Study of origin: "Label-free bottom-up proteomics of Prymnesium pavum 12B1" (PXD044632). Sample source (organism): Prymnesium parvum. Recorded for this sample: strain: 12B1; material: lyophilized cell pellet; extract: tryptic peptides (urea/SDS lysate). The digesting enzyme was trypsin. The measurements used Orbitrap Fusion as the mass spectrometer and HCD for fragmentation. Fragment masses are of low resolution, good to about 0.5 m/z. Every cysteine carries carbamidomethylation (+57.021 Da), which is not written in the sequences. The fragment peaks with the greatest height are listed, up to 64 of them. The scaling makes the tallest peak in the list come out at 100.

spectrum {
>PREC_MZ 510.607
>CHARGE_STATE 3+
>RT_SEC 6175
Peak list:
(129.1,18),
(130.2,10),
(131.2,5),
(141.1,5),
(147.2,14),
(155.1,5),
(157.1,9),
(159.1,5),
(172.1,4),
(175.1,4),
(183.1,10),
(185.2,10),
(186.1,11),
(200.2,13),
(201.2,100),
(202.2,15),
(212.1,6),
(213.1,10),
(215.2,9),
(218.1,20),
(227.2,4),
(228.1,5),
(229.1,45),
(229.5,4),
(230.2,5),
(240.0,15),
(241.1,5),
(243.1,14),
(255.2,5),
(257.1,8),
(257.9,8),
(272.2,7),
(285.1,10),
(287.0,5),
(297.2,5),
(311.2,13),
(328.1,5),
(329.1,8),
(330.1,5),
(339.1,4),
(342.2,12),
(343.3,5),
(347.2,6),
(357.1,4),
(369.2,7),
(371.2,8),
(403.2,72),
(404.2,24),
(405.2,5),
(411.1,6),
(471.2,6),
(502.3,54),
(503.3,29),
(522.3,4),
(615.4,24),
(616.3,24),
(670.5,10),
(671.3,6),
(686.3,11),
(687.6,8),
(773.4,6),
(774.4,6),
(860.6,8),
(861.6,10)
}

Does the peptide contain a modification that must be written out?
Modifications to report: none.

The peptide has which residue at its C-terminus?
K, that is, lysine.

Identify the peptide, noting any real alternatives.
1. DLLEQASSALVGQAK (confidence 99%)

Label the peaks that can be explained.
147.2: y1 +K; 218.1: y2 +A; 403.2: y4 +GQ; 502.3: y5 +V; 615.4: y6 +L; 860.6: y9 +SSA; 229.1: b2 +DL; 342.2: b3 +L; 471.2: b4 +E; 670.5: b6 +QA; 129.1: y1-H2O; 200.2: y2-H2O; 201.2: a2; 404.2: y4 M+1

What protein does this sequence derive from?
Uncharacterized protein (AB1Y20_003363, A0AB34JEC5), residues 118 to 132.

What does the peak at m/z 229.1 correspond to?
m/z 229.1 is b2: the first 2 residues (DL), charge 1+.

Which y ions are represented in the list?
y1, y2, y4, y5, y6 and y9.

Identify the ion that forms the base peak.
Ion: a2. m/z: 201.2. Corresponds to the first 2 residues (DL), charge 1+, minus CO.